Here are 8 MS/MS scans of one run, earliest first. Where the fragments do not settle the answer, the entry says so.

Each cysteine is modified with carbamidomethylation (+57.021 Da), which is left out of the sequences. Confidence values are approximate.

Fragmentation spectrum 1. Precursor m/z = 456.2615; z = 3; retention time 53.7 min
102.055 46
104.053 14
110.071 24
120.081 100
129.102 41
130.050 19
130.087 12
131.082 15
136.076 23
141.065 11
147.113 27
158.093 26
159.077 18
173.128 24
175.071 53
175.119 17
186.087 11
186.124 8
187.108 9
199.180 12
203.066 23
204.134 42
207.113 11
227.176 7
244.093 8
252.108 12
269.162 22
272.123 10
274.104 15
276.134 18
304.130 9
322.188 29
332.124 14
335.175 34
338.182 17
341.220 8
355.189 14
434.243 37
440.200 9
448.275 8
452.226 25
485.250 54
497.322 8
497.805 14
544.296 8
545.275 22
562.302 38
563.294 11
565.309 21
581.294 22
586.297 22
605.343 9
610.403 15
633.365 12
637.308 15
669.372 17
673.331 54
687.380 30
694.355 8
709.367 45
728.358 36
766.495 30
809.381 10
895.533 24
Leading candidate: TGDVVEGVIRPPK (near certain, 99%)
Formula: C60H103N17O19; Precursor error: +0.8 ppm; Bonds covered: 11 of 12
Interpreted peaks:
102.055 46 immonium E
104.053 14 unknown
110.071 24 unknown
120.081 100 unknown
129.102 41 y(1)-H2O
130.050 19 unknown
130.087 12 y(1)-NH3
131.082 15 a(2)
136.076 23 unknown
141.065 11 b(2)-H2O
147.113 27 y(1)
158.093 26 unknown
159.077 18 b(2)
173.128 24 unknown
175.071 53 unknown
175.119 17 unknown
186.087 11 unknown
186.124 8 unknown
187.108 9 unknown
199.180 12 unknown
203.066 23 unknown
204.134 42 unknown
207.113 11 unknown
227.176 7 unknown
244.093 8 unknown
252.108 12 unknown
269.162 22 unknown
272.123 10 unknown
274.104 15 b(3)
276.134 18 unknown
304.130 9 unknown
322.188 29 unknown
332.124 14 unknown
335.175 34 unknown
338.182 17 unknown
341.220 8 y(3)
355.189 14 unknown
434.243 37 unknown
440.200 9 unknown
448.275 8 y(8)(2+)
452.226 25 unknown
485.250 54 unknown
497.322 8 y(4)
497.805 14 y(9)(2+)
544.296 8 unknown
545.275 22 unknown
562.302 38 b(11)(2+)
563.294 11 unknown
565.309 21 unknown
581.294 22 unknown
586.297 22 unknown
605.343 9 unknown
610.403 15 y(5)
633.365 12 y(12)(2+)
637.308 15 unknown
669.372 17 unknown
673.331 54 unknown
687.380 30 unknown
694.355 8 unknown
709.367 45 unknown
728.358 36 unknown
766.495 30 y(7)
809.381 10 unknown
895.533 24 y(8)
Probable co-eluting peptide: SIHNLESTYFR, 3+, precursor 456.23. Ions: 175.119 is y(1), 322.188 is y(2), 338.182 is b(3), 452.226 is b(4), 485.250 is y(3), 565.309 is b(5), 586.297 is y(4), 673.331 is y(5), 694.355 is b(6)

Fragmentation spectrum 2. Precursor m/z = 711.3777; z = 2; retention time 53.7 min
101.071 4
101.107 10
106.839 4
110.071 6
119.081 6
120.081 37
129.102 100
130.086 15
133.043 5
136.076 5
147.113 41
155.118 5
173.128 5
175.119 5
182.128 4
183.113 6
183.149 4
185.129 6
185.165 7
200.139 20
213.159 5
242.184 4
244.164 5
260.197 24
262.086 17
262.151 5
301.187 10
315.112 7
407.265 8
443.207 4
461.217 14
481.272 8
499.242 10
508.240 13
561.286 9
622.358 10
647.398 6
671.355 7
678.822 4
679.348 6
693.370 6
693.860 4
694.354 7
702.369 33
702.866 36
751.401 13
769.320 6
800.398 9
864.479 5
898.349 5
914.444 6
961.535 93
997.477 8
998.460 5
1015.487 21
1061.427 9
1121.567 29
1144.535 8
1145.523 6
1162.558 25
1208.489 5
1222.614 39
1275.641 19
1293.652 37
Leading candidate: KATCPIENTFLK (near certain, 99%)
Formula: C63H104N16O19S; Precursor error: +1.7 ppm; Bonds covered: 11 of 11
Interpreted peaks:
101.071 4 unknown
101.107 10 a(1)
106.839 4 unknown
110.071 6 unknown
119.081 6 unknown
120.081 37 immonium F
129.102 100 y(1)-H2O
130.086 15 y(1)-NH3
133.043 5 immonium C(cam)
136.076 5 unknown
147.113 41 y(1)
155.118 5 unknown
173.128 5 unknown
175.119 5 unknown
182.128 4 b(2)-H2O
183.113 6 b(2)-NH3
183.149 4 unknown
185.129 6 unknown
185.165 7 unknown
200.139 20 b(2)
213.159 5 unknown
242.184 4 y(2)-H2O
244.164 5 unknown
260.197 24 y(2)
262.086 17 internal TC
262.151 5 unknown
301.187 10 b(3)
315.112 7 unknown
407.265 8 y(3)
443.207 4 b(4)-H2O
461.217 14 b(4)
481.272 8 y(8)(2+)
499.242 10 b(9)-H2O(2+)
508.240 13 unknown
561.286 9 y(9)(2+)
622.358 10 y(5)
647.398 6 unknown
671.355 7 b(6)
678.822 4 unknown
679.348 6 unknown
693.370 6 unknown
693.860 4 unknown
694.354 7 unknown
702.369 33 p-H2O(2+)
702.866 36 p-NH3(2+)
751.401 13 y(6)
769.320 6 unknown
800.398 9 b(7)
864.479 5 y(7)
898.349 5 unknown
914.444 6 b(8)
961.535 93 y(8)
997.477 8 b(9)-H2O
998.460 5 b(9)-NH3
1015.487 21 b(9)
1061.427 9 unknown
1121.567 29 y(9)
1144.535 8 unknown
1145.523 6 b(10)-NH3
1162.558 25 b(10)
1208.489 5 unknown
1222.614 39 y(10)
1275.641 19 b(11)
1293.652 37 y(11)

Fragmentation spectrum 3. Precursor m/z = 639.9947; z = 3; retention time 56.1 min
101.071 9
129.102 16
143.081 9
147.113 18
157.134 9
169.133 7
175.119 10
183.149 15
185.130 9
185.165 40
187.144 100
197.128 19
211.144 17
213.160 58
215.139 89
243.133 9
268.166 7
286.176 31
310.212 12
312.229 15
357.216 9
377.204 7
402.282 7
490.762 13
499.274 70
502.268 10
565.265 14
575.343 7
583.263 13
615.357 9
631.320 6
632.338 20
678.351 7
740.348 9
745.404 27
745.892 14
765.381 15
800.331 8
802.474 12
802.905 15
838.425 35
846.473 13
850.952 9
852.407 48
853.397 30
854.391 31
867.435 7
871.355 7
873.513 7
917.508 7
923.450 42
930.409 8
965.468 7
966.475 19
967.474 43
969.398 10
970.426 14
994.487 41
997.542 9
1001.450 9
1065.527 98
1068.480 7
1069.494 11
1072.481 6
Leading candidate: ELADCRTQAANIETVVK (very likely, 90%)
Formula: C79H136N24O29S; Precursor error: -0.2 ppm; Bonds covered: 7 of 16
Interpreted peaks:
101.071 9 immonium Q
129.102 16 y(1)-H2O
143.081 9 unknown
147.113 18 y(1)
157.134 9 unknown
169.133 7 unknown
175.119 10 unknown
183.149 15 unknown
185.130 9 unknown
185.165 40 unknown
187.144 100 unknown
197.128 19 unknown
211.144 17 unknown
213.160 58 unknown
215.139 89 a(2)
243.133 9 b(2)
268.166 7 unknown
286.176 31 a(3)
310.212 12 unknown
312.229 15 unknown
357.216 9 unknown
377.204 7 unknown
402.282 7 unknown
490.762 13 unknown
499.274 70 unknown
502.268 10 unknown
565.265 14 unknown
575.343 7 y(5)
583.263 13 unknown
615.357 9 unknown
631.320 6 unknown
632.338 20 unknown
678.351 7 unknown
740.348 9 unknown
745.404 27 y(13)(2+)
745.892 14 unknown
765.381 15 unknown
800.331 8 unknown
802.474 12 y(7)
802.905 15 y(14)(2+)
838.425 35 y(15)(2+)
846.473 13 unknown
850.952 9 unknown
852.407 48 unknown
853.397 30 unknown
854.391 31 unknown
867.435 7 unknown
871.355 7 unknown
873.513 7 y(8)
917.508 7 unknown
923.450 42 unknown
930.409 8 unknown
965.468 7 unknown
966.475 19 unknown
967.474 43 unknown
969.398 10 unknown
970.426 14 unknown
994.487 41 unknown
997.542 9 unknown
1001.450 9 unknown
1065.527 98 unknown
1068.480 7 unknown
1069.494 11 unknown
1072.481 6 unknown
Probable co-eluting peptide: TLAAASSLGMTEK, 2+, precursor 640.33. Ions: 357.216 is b(4), 377.204 is y(3), 565.265 is y(5), 678.351 is y(6), 765.381 is y(7), 923.450 is y(9), 994.487 is y(10), 1065.527 is y(11)

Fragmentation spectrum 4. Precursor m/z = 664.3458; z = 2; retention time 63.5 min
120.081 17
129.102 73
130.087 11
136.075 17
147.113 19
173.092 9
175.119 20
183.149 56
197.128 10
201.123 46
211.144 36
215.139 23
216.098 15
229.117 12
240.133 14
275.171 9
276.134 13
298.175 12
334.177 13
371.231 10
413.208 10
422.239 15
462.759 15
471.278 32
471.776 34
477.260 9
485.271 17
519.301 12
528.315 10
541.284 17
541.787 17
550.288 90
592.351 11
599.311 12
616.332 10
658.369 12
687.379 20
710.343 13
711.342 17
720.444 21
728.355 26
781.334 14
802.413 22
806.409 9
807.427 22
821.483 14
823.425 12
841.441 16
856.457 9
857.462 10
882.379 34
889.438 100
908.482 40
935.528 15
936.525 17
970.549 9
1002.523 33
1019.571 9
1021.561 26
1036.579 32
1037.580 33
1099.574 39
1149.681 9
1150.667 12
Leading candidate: EVPLSDAEQAIR (near certain, 99%)
Formula: C56H94N16O21; Precursor error: -0.7 ppm; Bonds covered: 6 of 11
Interpreted peaks:
120.081 17 unknown
129.102 73 unknown
130.087 11 unknown
136.075 17 unknown
147.113 19 unknown
173.092 9 unknown
175.119 20 y(1)
183.149 56 unknown
197.128 10 unknown
201.123 46 a(2)
211.144 36 unknown
215.139 23 unknown
216.098 15 unknown
229.117 12 b(2)
240.133 14 unknown
275.171 9 unknown
276.134 13 unknown
298.175 12 a(3)
334.177 13 unknown
371.231 10 unknown
413.208 10 unknown
422.239 15 unknown
462.759 15 unknown
471.278 32 unknown
471.776 34 unknown
477.260 9 unknown
485.271 17 unknown
519.301 12 unknown
528.315 10 unknown
541.284 17 y(10)-H2O(2+)
541.787 17 y(10)-H2O(2+) iso1
550.288 90 y(10)(2+)
592.351 11 unknown
599.311 12 y(5)-NH3
616.332 10 unknown
658.369 12 unknown
687.379 20 y(6)
710.343 13 unknown
711.342 17 unknown
720.444 21 unknown
728.355 26 unknown
781.334 14 unknown
802.413 22 y(7)
806.409 9 unknown
807.427 22 unknown
821.483 14 unknown
823.425 12 unknown
841.441 16 unknown
856.457 9 unknown
857.462 10 unknown
882.379 34 unknown
889.438 100 y(8)
908.482 40 unknown
935.528 15 unknown
936.525 17 unknown
970.549 9 unknown
1002.523 33 y(9)
1019.571 9 unknown
1021.561 26 unknown
1036.579 32 unknown
1037.580 33 unknown
1099.574 39 y(10)
1149.681 9 unknown
1150.667 12 unknown
Probable co-eluting peptide: ELKDQNILTNTGLFQKK, 3+, precursor 664.04. Ions: 147.113 is y(1), 371.231 is b(3), 720.444 is y(6), 728.355 is b(6), 821.483 is y(7), 841.441 is b(7), 935.528 is y(8), 1036.579 is y(9)

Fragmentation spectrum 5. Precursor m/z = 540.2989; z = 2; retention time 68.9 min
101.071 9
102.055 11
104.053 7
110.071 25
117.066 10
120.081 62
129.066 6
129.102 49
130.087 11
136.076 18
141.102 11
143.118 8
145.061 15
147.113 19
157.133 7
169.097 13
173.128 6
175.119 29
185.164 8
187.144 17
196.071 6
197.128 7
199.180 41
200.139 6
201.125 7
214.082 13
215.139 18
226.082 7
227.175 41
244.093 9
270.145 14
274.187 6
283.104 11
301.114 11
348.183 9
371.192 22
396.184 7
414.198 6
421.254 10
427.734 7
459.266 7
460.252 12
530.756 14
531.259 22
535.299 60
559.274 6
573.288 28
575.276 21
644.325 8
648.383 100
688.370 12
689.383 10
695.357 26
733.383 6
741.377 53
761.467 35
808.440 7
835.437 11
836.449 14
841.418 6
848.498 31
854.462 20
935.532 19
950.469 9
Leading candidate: GSSSLINFVR (very likely, 90%)
Formula: C47H78N14O15; Precursor error: +5.7 ppm; Bonds covered: 8 of 9
Interpreted peaks:
101.071 9 unknown
102.055 11 unknown
104.053 7 unknown
110.071 25 unknown
117.066 10 a(2)
120.081 62 immonium F
129.066 6 unknown
129.102 49 unknown
130.087 11 unknown
136.076 18 unknown
141.102 11 unknown
143.118 8 unknown
145.061 15 b(2)
147.113 19 unknown
157.133 7 unknown
169.097 13 unknown
173.128 6 unknown
175.119 29 y(1)
185.164 8 unknown
187.144 17 unknown
196.071 6 unknown
197.128 7 unknown
199.180 41 unknown
200.139 6 unknown
201.125 7 unknown
214.082 13 b(3)-H2O
215.139 18 unknown
226.082 7 unknown
227.175 41 unknown
244.093 9 unknown
270.145 14 unknown
274.187 6 y(2)
283.104 11 unknown
301.114 11 b(4)-H2O
348.183 9 unknown
371.192 22 unknown
396.184 7 unknown
414.198 6 b(5)-H2O
421.254 10 y(3)
427.734 7 unknown
459.266 7 y(8)-H2O(2+)
460.252 12 unknown
530.756 14 unknown
531.259 22 unknown
535.299 60 y(4)
559.274 6 unknown
573.288 28 unknown
575.276 21 unknown
644.325 8 unknown
648.383 100 y(5)
688.370 12 unknown
689.383 10 unknown
695.357 26 unknown
733.383 6 unknown
741.377 53 unknown
761.467 35 y(6)
808.440 7 unknown
835.437 11 unknown
836.449 14 unknown
841.418 6 unknown
848.498 31 y(7)
854.462 20 unknown
935.532 19 y(8)
950.469 9 unknown

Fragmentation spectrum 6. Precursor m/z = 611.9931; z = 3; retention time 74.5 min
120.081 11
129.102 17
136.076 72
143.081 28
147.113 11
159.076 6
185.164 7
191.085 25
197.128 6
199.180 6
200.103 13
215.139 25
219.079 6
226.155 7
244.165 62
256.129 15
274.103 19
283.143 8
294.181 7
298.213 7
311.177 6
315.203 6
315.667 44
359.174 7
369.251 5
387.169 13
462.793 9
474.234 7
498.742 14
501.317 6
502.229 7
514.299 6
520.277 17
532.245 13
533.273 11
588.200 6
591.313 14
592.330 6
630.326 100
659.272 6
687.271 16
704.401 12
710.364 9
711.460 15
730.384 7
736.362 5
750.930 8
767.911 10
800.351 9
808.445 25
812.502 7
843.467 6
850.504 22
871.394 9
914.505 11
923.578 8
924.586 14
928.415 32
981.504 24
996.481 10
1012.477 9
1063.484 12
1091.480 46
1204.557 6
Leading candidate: SMDGFLNEKTPIIVNR (very likely, 90%)
Formula: C80H132N22O25S; Precursor error: +6.5 ppm; Bonds covered: 5 of 15
Interpreted peaks:
120.081 11 immonium F
129.102 17 unknown
136.076 72 unknown
143.081 28 unknown
147.113 11 unknown
159.076 6 unknown
185.164 7 unknown
191.085 25 a(2)
197.128 6 unknown
199.180 6 unknown
200.103 13 unknown
215.139 25 unknown
219.079 6 b(2)
226.155 7 unknown
244.165 62 unknown
256.129 15 unknown
274.103 19 unknown
283.143 8 unknown
294.181 7 unknown
298.213 7 unknown
311.177 6 unknown
315.203 6 unknown
315.667 44 unknown
359.174 7 unknown
369.251 5 unknown
387.169 13 unknown
462.793 9 unknown
474.234 7 unknown
498.742 14 unknown
501.317 6 y(4)
502.229 7 unknown
514.299 6 unknown
520.277 17 unknown
532.245 13 unknown
533.273 11 unknown
588.200 6 unknown
591.313 14 unknown
592.330 6 unknown
630.326 100 unknown
659.272 6 unknown
687.271 16 unknown
704.401 12 unknown
710.364 9 unknown
711.460 15 y(6)
730.384 7 unknown
736.362 5 unknown
750.930 8 y(13)(2+)
767.911 10 unknown
800.351 9 unknown
808.445 25 y(14)(2+)
812.502 7 y(7)
843.467 6 unknown
850.504 22 unknown
871.394 9 unknown
914.505 11 unknown
923.578 8 y(8)-NH3
924.586 14 unknown
928.415 32 unknown
981.504 24 unknown
996.481 10 unknown
1012.477 9 unknown
1063.484 12 unknown
1091.480 46 unknown
1204.557 6 unknown
Probable co-eluting peptide: YGDDHVIAGYIPSAMPK, 3+, precursor 611.96. Ions: 147.113 is y(1), 244.165 is y(2), 533.273 is y(5), 630.326 is y(6), 687.271 is b(6), 871.394 is b(8), 928.415 is b(9), 1091.480 is b(10)

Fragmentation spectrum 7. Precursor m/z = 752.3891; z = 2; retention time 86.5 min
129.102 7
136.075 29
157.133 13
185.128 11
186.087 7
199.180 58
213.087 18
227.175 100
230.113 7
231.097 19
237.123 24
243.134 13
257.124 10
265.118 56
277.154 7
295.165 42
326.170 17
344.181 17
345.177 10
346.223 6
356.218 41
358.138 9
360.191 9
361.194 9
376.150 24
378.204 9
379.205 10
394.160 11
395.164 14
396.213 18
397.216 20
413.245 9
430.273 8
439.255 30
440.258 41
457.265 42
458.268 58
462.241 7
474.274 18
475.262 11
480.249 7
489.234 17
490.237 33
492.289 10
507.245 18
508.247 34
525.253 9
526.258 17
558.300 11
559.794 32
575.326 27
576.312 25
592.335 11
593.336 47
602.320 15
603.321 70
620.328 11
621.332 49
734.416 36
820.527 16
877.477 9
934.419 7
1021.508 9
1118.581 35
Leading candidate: AISNPGSDFDLVLR (toss-up, 60%)
Interpreted peaks:
129.102 7 unknown
136.075 29 unknown
157.133 13 a(2)
185.128 11 b(2)
186.087 7 unknown
199.180 58 unknown
213.087 18 unknown
227.175 100 unknown
230.113 7 unknown
231.097 19 unknown
237.123 24 unknown
243.134 13 unknown
257.124 10 unknown
265.118 56 unknown
277.154 7 unknown
295.165 42 unknown
326.170 17 unknown
344.181 17 unknown
345.177 10 unknown
346.223 6 unknown
356.218 41 unknown
358.138 9 unknown
360.191 9 unknown
361.194 9 unknown
376.150 24 unknown
378.204 9 unknown
379.205 10 unknown
394.160 11 unknown
395.164 14 unknown
396.213 18 unknown
397.216 20 unknown
413.245 9 unknown
430.273 8 unknown
439.255 30 unknown
440.258 41 unknown
457.265 42 unknown
458.268 58 unknown
462.241 7 unknown
474.274 18 unknown
475.262 11 unknown
480.249 7 unknown
489.234 17 unknown
490.237 33 unknown
492.289 10 unknown
507.245 18 unknown
508.247 34 unknown
525.253 9 unknown
526.258 17 unknown
558.300 11 unknown
559.794 32 y(10)(2+)
575.326 27 unknown
576.312 25 unknown
592.335 11 unknown
593.336 47 unknown
602.320 15 unknown
603.321 70 unknown
620.328 11 unknown
621.332 49 unknown
734.416 36 unknown
820.527 16 unknown
877.477 9 y(7)
934.419 7 unknown
1021.508 9 unknown
1118.581 35 y(10)

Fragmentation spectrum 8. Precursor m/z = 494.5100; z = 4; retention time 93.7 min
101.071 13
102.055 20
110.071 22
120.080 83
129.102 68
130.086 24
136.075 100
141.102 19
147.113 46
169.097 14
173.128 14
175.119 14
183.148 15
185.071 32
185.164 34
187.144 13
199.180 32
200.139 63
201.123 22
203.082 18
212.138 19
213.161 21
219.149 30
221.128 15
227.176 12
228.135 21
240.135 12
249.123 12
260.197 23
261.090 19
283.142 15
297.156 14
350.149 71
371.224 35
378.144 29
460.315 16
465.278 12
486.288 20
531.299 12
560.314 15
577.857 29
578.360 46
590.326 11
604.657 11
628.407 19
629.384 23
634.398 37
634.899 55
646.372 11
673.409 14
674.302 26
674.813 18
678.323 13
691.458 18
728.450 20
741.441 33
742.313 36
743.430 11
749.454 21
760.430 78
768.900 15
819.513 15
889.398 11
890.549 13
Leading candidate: YFKDIEADHLDPASLLK (near certain, 99%)
Formula: C91H139N21O28; Precursor error: +0.5 ppm; Bonds covered: 9 of 16
Interpreted peaks:
101.071 13 unknown
102.055 20 immonium E
110.071 22 immonium H
120.080 83 immonium F
129.102 68 y(1)-H2O
130.086 24 y(1)-NH3
136.075 100 immonium Y
141.102 19 unknown
147.113 46 y(1)
169.097 14 unknown
173.128 14 unknown
175.119 14 unknown
183.148 15 unknown
185.071 32 unknown
185.164 34 unknown
187.144 13 y(3)(2+)
199.180 32 unknown
200.139 63 unknown
201.123 22 unknown
203.082 18 unknown
212.138 19 unknown
213.161 21 unknown
219.149 30 unknown
221.128 15 unknown
227.176 12 unknown
228.135 21 unknown
240.135 12 unknown
249.123 12 unknown
260.197 23 y(2)
261.090 19 unknown
283.142 15 a(2)
297.156 14 unknown
350.149 71 unknown
371.224 35 unknown
378.144 29 unknown
460.315 16 y(4)
465.278 12 unknown
486.288 20 unknown
531.299 12 unknown
560.314 15 unknown
577.857 29 unknown
578.360 46 unknown
590.326 11 y(11)(2+)
604.657 11 y(16)(3+)
628.407 19 y(6)
629.384 23 unknown
634.398 37 unknown
634.899 55 unknown
646.372 11 unknown
673.409 14 unknown
674.302 26 unknown
674.813 18 unknown
678.323 13 unknown
691.458 18 unknown
728.450 20 unknown
741.441 33 unknown
742.313 36 unknown
743.430 11 y(7)
749.454 21 unknown
760.430 78 unknown
768.900 15 y(14)(2+)
819.513 15 unknown
889.398 11 unknown
890.549 13 unknown

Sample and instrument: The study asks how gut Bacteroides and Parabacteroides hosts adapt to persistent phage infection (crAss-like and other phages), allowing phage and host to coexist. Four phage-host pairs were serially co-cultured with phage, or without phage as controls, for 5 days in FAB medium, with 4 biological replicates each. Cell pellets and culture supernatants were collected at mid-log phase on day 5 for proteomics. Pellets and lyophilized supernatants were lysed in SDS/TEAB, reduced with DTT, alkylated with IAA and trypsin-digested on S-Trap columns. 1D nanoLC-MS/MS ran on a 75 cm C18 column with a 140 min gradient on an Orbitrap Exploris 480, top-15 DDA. Proteolysis was carried out with trypsin. Which instrument and fragmentation? Orbitrap Exploris 480 and HCD.